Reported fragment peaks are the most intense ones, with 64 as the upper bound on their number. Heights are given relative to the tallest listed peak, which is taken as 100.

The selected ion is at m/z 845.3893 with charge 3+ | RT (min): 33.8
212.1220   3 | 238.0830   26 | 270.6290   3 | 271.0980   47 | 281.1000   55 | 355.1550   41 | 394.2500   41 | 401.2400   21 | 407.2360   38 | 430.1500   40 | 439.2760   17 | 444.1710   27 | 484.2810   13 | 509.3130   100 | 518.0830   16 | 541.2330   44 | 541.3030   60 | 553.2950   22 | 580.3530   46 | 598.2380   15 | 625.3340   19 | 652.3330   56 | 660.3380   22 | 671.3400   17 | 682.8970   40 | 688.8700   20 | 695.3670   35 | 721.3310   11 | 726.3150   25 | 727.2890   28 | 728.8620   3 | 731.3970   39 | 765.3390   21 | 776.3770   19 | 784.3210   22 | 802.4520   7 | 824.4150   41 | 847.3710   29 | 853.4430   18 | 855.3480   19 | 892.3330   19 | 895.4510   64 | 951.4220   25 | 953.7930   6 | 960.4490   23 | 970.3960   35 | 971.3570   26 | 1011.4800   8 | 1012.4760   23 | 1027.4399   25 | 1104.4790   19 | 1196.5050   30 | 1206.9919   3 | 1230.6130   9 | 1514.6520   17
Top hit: EQLLGEGPEAGADADADAEDAPPPAK
Confidence: 90%
Other contenders: n/a
Modifications: none
Chemical formula: C106H164N28O44
Mass error: +0.2 ppm
From protein: RNA helicase (CHLRE_06g291150v5, A0A2K3DQE6)
Protein positions: 537-562
Precursor neutral mass: 2533.146 Da
Order not fixed by the main ion series: E1-L4, E6-P8, E9-D17, A18-E19, P22-K26
What each peak is:
y4-H2O 394.2500
b4 484.2810
y5 509.3130
internal-PEAGAD 541.2330
b5 541.3030
y6 580.3530
b6-H2O 652.3330
y7 695.3670
b8 824.4150
y18-NH3++ 847.3710
y9 895.4510

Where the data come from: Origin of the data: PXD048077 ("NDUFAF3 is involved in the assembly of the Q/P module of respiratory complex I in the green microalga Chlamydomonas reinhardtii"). Sample: Chlamydomonas reinhardtii. Sample conditions: material: purified mitochondria; extract: immunoprecipitation eluate. Digested with trypsin. The instrument in this experiment was Q Exactive.